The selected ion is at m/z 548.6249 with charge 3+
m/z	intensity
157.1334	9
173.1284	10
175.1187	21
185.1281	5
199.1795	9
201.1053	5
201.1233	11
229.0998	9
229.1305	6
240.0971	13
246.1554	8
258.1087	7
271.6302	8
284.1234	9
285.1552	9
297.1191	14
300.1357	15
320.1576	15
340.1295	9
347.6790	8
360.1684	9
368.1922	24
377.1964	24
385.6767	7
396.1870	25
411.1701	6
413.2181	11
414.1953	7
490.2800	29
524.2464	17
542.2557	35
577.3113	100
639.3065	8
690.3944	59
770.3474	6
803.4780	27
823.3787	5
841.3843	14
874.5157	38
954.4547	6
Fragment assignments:
y1+ +R 175.12
y2+ +A 246.16
y3+ +M 377.20
y4+ +L 490.28
y5+ +S 577.31
y6+ +L 690.39
y7+ +L 803.48
y8+ +A 874.52
b2+ +EQ 258.11
b4+ +GV 414.20
b5+ +Q 542.26
b6+ +P 639.31
b7+ +M 770.35
b8+ +A 841.38
y2-NH3+ 229.13
y3-NH3+ 360.17
b2-H2O+ 240.10
b3-H2O+ 297.12
b4-H2O+ 396.19
b5-H2O+ 524.25
b8-H2O+ 823.38
internal AL-CO 157.13
internal LS-CO 173.13
internal AL 185.13
internal PM-CO 201.11
internal LS 201.12
internal PM 229.10
internal QGV 285.16
internal PMA 300.14
internal PMAL 413.22
Interpretation: EQGVQPMALLSLMAR - 0.99
Calculated mass: 1642.8535 Da
Precursor mass error: -0.4 ppm
Matched intensity: 85%
Bonds covered: 12 of 14

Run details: Species listed for the study: Alteromonas macleodii and Ruegeria pomeroyi DSS-3. Recorded for this sample: strain: DSS-3; material: cells; medium: acetate. The digest was prepared with trypsin. The peptides were measured on Orbitrap Fusion.